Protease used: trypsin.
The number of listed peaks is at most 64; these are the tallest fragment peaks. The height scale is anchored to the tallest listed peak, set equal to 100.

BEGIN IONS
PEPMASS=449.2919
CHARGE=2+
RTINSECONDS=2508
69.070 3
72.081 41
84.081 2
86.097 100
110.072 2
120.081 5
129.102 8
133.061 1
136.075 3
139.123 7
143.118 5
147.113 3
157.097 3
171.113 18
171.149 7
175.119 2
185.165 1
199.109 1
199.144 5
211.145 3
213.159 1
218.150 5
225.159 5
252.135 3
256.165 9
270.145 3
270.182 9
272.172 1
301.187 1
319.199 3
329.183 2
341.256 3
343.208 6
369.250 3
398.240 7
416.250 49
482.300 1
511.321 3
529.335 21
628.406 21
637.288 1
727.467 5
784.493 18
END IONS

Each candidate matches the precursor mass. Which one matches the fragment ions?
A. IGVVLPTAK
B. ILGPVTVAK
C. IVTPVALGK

A = IGVVLPTAK. Matched b and y ion counts: 11 for A, 3 for B and 3 for C.

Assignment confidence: 99%
Ion assignments:
* 147.113 = y(1)+
* 218.150 = y(2)+
* 319.199 = y(3)+
* 416.250 = y(4)+
* 529.335 = y(5)+
* 628.406 = y(6)+
* 727.467 = y(7)+
* 784.493 = y(8)+
* 171.113 = b(2)+
* 270.182 = b(3)+
* 369.250 = b(4)+
* 129.102 = y(1)-H2O+
* 301.187 = y(3)-H2O+
* 398.240 = y(4)-H2O+
* 511.321 = y(5)-H2O+
* 256.165 = y(5)-H2O++
* 143.118 = a(2)+
* 341.256 = a(4)+
* 157.097 = int GV
* 171.149 = int VV-CO
* 185.165 = int VL-CO
* 199.109 = int PT
* 199.144 = int VV
* 211.145 = int LP
* 213.159 = int VL
* 252.135 = int PTA-H2O
* 270.145 = int PTA
* 72.081 = immonium V
* 84.081 = immonium K-NH3
* 86.097 = immonium L/I